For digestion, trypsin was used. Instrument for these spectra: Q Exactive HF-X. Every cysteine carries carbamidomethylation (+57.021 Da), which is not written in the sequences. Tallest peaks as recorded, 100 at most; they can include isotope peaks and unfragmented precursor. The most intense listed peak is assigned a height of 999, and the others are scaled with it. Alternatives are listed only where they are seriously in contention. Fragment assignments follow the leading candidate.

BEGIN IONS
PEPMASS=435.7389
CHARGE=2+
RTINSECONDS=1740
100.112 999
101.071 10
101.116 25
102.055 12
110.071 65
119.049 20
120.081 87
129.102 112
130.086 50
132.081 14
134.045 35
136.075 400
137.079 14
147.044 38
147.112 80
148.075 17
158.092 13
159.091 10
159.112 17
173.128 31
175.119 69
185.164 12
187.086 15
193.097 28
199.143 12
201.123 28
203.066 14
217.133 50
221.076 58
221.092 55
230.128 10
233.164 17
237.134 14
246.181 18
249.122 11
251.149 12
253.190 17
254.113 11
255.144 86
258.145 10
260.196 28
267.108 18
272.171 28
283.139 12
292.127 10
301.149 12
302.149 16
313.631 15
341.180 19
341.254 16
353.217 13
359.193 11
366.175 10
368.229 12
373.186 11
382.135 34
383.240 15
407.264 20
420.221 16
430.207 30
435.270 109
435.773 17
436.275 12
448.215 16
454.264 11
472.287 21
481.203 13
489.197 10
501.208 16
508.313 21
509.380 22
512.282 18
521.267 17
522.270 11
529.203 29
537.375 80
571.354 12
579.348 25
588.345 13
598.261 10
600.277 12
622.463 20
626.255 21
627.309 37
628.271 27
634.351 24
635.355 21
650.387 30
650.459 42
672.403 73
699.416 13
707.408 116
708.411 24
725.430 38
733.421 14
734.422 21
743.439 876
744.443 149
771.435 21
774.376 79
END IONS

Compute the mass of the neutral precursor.
The calculation (m/z − 1.00728) × 2 returns 869.463 Da.

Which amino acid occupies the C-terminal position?
Residue: lysine (K).

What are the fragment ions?
m/z 120.081: imm. F
m/z 129.102: y1-H2O
m/z 130.086: y1-NH3
m/z 136.075: imm. Y
m/z 137.079: imm. Y 13C
m/z 147.112: y1
m/z 193.097: a2
m/z 221.092: b2
m/z 260.196: y2
m/z 292.127: b3
m/z 301.149: int(GAAT)
m/z 407.264: y3
m/z 508.313: y4
m/z 579.348: y5
m/z 650.387: y6
m/z 707.408: y7
m/z 708.411: y7 13C

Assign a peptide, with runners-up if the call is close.
YGAATFIK, probability 99%

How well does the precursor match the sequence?
The mass error is -1.7 ppm, as the calculated m/z is 435.7396.